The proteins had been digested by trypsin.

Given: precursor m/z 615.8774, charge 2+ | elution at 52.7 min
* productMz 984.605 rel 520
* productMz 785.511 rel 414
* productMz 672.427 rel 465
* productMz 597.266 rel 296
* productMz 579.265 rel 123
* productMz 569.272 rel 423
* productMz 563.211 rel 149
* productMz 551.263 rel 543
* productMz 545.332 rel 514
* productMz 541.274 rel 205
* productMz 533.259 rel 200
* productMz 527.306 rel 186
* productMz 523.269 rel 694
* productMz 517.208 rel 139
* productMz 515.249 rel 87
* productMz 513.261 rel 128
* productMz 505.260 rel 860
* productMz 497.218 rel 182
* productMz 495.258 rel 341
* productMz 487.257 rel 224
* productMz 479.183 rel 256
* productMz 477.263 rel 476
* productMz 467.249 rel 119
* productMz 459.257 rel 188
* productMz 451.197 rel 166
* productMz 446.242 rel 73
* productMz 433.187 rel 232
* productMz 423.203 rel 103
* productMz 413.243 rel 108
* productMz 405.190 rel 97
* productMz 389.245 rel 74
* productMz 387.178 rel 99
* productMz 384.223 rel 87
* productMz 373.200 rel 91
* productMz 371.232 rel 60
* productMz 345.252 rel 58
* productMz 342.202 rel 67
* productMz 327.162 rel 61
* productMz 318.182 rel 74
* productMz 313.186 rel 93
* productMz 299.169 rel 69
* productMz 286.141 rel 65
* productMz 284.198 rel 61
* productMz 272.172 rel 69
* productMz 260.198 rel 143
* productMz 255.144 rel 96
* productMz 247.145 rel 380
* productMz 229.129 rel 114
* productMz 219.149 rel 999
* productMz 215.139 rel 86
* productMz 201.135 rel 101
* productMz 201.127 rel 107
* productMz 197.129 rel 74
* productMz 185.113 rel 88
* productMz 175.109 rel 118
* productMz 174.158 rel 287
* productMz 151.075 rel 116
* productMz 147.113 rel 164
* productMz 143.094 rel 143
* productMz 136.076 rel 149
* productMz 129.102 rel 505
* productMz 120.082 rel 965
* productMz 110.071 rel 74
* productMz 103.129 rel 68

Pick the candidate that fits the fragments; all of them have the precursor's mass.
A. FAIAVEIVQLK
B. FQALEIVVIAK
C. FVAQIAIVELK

Chosen: C (FVAQIAIVELK). Matched b and y ions per candidate: 2 for A, 1 for B and 9 for C.

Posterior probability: 0.99
Identified fragments:
219.149 a2
120.082 imm(F)
984.605 y9
129.102 y1-H2O
672.427 y6
785.511 y7
247.145 b2
147.113 y1
260.198 y2
229.129 b2-H2O
413.243 internal-AIVE
313.186 internal-AQI
384.223 internal-AQIA
318.182 b3
389.245 y3
446.242 b4
342.202 internal-IVE
284.198 internal-AIV
371.232 y3-H2O